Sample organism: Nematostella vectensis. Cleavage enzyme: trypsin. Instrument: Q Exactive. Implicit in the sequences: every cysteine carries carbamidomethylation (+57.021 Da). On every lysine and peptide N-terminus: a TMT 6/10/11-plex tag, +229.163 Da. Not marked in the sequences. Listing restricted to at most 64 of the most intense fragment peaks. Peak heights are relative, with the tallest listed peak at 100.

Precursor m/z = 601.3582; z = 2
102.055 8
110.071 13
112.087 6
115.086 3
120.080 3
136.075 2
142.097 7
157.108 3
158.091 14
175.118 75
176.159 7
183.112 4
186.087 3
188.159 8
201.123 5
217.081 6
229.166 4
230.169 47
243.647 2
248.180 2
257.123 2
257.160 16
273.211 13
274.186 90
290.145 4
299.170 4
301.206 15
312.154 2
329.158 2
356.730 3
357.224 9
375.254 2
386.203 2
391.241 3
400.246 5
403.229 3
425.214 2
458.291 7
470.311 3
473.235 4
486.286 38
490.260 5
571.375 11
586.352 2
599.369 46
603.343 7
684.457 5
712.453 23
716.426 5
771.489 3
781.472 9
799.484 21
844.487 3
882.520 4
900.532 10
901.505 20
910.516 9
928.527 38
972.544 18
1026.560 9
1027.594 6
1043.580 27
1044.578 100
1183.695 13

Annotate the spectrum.
274.186 is y2 | 175.118 is y1 | 230.169 is whole tag | 599.369 is b4 | 486.286 is b3 | 928.527 is b7 | 712.453 is b5 | 799.484 is b6 | 901.505 is y8 | 257.160 is y2-NH3 | 301.206 is b1 | 158.091 is y1-NH3 | 273.211 is a1 | 571.375 is a4 | 900.532 is a7 | 781.472 is b6-H2O | 910.516 is b7-H2O | 102.055 is immonium E | 458.291 is a3 | 603.343 is y5 | 112.087 is immonium R-NH3 | 217.081 is int. SE | 1027.594 is b8 | 201.123 is int. IS | 684.457 is a5 | 716.426 is y6 | 490.260 is y4 | 299.170 is int. GQI | 473.235 is y4-NH3 | 183.112 is int. IS-H2O | 771.489 is a6 | 844.487 is y7 | 157.108 is y1-H2O | 186.087 is int. GQ | 403.229 is y3 | 386.203 is y3-NH3

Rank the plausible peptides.
AGQIISEVR
How sure: 0.99

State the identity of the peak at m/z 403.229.
The ion observed at m/z 403.229 is y3. It represents the last 3 residues (EVR), charge 1+.

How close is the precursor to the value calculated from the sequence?
The calculated m/z comes out at 601.3587, for an error of -0.9 ppm.

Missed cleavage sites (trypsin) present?
The peptide contains none.